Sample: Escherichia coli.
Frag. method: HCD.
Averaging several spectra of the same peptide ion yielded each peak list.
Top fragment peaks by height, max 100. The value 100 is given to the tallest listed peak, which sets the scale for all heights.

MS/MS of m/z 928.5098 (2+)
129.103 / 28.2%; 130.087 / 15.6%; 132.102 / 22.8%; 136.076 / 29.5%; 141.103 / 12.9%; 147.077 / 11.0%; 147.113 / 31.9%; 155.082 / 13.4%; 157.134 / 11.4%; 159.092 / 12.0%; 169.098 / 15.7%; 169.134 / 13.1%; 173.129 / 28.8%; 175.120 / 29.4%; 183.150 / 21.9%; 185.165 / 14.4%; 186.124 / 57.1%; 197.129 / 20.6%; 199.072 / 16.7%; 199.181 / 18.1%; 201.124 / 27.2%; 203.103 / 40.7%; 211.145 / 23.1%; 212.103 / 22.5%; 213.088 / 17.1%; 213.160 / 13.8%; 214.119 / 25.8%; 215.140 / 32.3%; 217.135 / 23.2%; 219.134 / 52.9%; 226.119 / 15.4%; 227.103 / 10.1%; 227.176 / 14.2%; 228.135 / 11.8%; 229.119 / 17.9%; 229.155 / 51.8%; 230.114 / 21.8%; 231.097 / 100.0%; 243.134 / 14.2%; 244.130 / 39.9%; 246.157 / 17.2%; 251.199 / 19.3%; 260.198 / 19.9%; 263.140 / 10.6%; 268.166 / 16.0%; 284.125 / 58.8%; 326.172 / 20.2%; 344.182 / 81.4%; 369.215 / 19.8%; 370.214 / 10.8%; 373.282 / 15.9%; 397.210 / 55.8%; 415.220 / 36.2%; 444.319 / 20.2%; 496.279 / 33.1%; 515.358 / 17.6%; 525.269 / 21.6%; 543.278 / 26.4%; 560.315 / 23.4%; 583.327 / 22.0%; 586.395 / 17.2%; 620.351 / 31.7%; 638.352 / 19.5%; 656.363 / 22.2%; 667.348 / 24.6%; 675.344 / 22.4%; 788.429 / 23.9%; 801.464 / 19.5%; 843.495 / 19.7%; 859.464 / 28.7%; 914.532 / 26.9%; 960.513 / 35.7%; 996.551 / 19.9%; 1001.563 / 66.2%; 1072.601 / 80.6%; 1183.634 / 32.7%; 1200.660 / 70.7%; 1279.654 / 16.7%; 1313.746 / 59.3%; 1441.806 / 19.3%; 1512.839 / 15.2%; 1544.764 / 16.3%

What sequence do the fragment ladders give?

With a charge of 2+, the precursor at m/z 928.5098 amounts to 1855.005 Da as a neutral molecule.

In the y series, reading runs from the C-terminus and begins at water plus a proton (19.018):
y1 147.113: +128.095 = K
y2 260.198: +113.085 = L/I
y3 373.282: +113.084 = L/I
y4 444.319: +71.037 = A
y5 515.358: +71.039 = A
y6 586.395: +71.037 = A
y8 843.495: +257.100 = perhaps A + W, or E + Q (order unknown)
y9 914.532: +71.037 = A
y10 1001.563: +87.031 = S
y11 1072.601: +71.038 = A
y12 1200.660: +128.059 = Q
y13 1313.746: +113.086 = L/I
y14 1441.806: +128.060 = Q
y15 1512.839: +71.033 = A
MH+ minus the last y ion: 343.17 = an unassigned stretch

Take a proton (1.007) as the start and read the b series from the N-terminus:
b2 231.097: +230.090 = perhaps E + T, or M + V (order unknown)
b3 344.182: +113.085 = L/I
b4 415.220: +71.038 = A
b5 543.278: +128.058 = Q
b6 656.363: +113.085 = L/I

From these steps alone: {230.090}LAQLQASA{257.100}AAALLK. Leu and Ile weigh the same, so both are written L.

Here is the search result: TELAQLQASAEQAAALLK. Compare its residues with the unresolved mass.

The gap of 230.090 is TE, calculated 230.090.
The gap of 257.100 is EQ, calculated 257.101.
Total: 1855.005 Da calculated, 1855.005 Da from the precursor.

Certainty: 0.99
Ions assigned:
y1-H2O 129.103
y1-NH3 130.087
y1 147.113
internal-LL-CO 199.181
a2 203.103
internal-ASA-H2O 212.103
b2-H2O 213.088
internal-AAA 214.119
internal-EL-CO 215.140
internal-LL 227.176
internal-ASA 230.114
b2 231.097
internal-EL 243.134
y2 260.198
b3-H2O 326.172
b3 344.182
internal-QLQ 370.214
y3 373.282
b4-H2O 397.210
b4 415.220
y4 444.319
y5 515.358
b5-H2O 525.269
b5 543.278
y6 586.395
b6-H2O 638.352
b6 656.363
y8 843.495
y9 914.532
y10 1001.563
y11 1072.601
y12-NH3 1183.634
y12 1200.660
y13 1313.746
y14 1441.806
y15 1512.839